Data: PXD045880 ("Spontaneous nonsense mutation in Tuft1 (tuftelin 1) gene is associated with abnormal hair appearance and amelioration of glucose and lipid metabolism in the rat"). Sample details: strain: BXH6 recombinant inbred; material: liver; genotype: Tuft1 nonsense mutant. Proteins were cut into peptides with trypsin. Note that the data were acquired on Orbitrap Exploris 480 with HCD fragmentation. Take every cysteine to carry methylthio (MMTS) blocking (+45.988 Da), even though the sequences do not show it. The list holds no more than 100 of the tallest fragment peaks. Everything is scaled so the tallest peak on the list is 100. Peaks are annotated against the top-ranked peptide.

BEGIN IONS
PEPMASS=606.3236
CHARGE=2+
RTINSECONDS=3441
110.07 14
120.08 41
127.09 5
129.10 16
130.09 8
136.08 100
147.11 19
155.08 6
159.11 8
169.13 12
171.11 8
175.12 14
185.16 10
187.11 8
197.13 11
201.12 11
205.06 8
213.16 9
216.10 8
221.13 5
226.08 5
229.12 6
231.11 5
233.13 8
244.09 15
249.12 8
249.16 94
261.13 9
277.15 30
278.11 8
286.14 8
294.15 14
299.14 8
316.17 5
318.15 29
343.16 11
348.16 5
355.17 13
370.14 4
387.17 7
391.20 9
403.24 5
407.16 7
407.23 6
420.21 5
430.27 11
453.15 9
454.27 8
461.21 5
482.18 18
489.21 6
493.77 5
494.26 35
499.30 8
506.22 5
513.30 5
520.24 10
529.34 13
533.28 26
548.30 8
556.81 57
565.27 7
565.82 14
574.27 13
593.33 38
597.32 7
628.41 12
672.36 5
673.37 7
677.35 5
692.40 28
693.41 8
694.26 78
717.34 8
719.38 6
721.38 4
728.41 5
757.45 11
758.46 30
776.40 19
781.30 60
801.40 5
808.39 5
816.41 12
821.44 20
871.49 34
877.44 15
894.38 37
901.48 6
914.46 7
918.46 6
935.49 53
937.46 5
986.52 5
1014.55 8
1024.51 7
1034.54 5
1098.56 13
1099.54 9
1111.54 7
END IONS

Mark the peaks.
{"147.11": "y1+ +K", "294.15": "y2+ +M(+15.99)", "407.23": "y3+ +L", "494.26": "y4+ +S", "593.33": "y5+ +V", "692.40": "y6+ +V", "821.44": "y7+ +E", "935.49": "y8+ +N", "1098.56": "y9+ +Y", "277.15": "b2+ +LY", "391.20": "b3+ +N", "520.24": "b4+ +E", "129.10": "y1-H2O+", "130.09": "y1-NH3+", "529.34": "y5-CH4SO+", "628.41": "y6-CH4SO+", "757.45": "y7-CH4SO+", "871.49": "y8-CH4SO+", "918.46": "y8-NH3+", "249.16": "a2+", "597.32": "precursor-H2O++", "343.16": "int NEV", "348.16": "int SLM(+15.99)", "407.16": "int YNE", "136.08": "imm. Y"}

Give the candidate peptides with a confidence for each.
LYNEVVSLM(+15.99)K - 99%
Apparently also in the isolation window: LGM(+15.99)LSPDGTCR (2+), giving b2+ 171.11, y1+ 175.12, b3+ 318.15, y4+ 482.18, y6+ 694.26, y7+ 781.30, y8+ 894.38